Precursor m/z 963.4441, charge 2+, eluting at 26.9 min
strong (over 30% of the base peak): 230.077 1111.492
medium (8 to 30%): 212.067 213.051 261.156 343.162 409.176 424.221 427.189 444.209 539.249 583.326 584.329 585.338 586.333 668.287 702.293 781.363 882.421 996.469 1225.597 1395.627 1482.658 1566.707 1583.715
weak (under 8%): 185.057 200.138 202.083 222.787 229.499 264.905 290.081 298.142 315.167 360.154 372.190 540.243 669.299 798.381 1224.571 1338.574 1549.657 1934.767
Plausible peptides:
#1 DNITSGNIDNTLEDYNK (99%)
Elemental formula: C79H124N22O34
Intensity explained: 74%
Cleavages seen: 13 of 16
Precursor neutral mass: 1924.874 Da
Ions assigned: 202.083 -> a2; 212.067 -> b2-H2O; 213.051 -> b2-NH3; 230.077 -> b2; 261.156 -> y2; 315.167 -> a3; 343.162 -> b3; 360.154 -> internal-TSGN; 372.190 -> internal-SGNI; 424.221 -> y3; 427.189 -> b4-NH3; 444.209 -> b4; 539.249 -> y4; 668.287 -> y5; 702.293 -> b7; 781.363 -> y6; 882.421 -> y7; 996.469 -> y8; 1111.492 -> y9; 1224.571 -> y10; 1395.627 -> y12; 1482.658 -> y13; 1566.707 -> y14-NH3; 1583.715 -> y14

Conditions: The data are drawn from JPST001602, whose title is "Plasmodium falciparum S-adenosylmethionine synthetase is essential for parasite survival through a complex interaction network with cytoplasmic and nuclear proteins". Conditions of this sample: organism: Plasmodium falciparum; strain: NF54; extract: streptavidin pull-down of biotinylated proteins; method: nanoLC-MS/MS Orbitrap Exploris 480 DDA positive mode. The proteins were cleaved with trypsin. Note that fragmentation was by HCD.